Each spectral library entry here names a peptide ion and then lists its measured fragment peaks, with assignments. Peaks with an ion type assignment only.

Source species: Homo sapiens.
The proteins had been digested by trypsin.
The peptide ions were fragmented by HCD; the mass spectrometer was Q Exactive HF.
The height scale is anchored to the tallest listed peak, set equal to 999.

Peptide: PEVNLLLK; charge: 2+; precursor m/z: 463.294
70.066 / 999 = Imm-P; 86.097 / 738 = Imm-L/I; 199.109 / 252 = a2
147.113 / 246 = y1; 227.104 / 212 = b2; 129.102 / 182 = y1-H2O
699.481 / 180 = y6; 130.087 / 154 = y1-NH3; 828.524 / 135 = y7
260.198 / 133 = y2; 84.082 / 125 = Imm-K-NH3; 553.296 / 116 = b5
72.082 / 113 = Imm-V; 327.206 / 96 = internal VNL; 341.219 / 69 = internal NLL
326.169 / 66 = b3; 600.409 / 58 = y5; 456.248 / 57 = internal EVNL
525.304 / 52 = a5; 666.377 / 48 = b6; 228.133 / 44 = internal NL
373.282 / 40 = y3
Posterior probability: 99%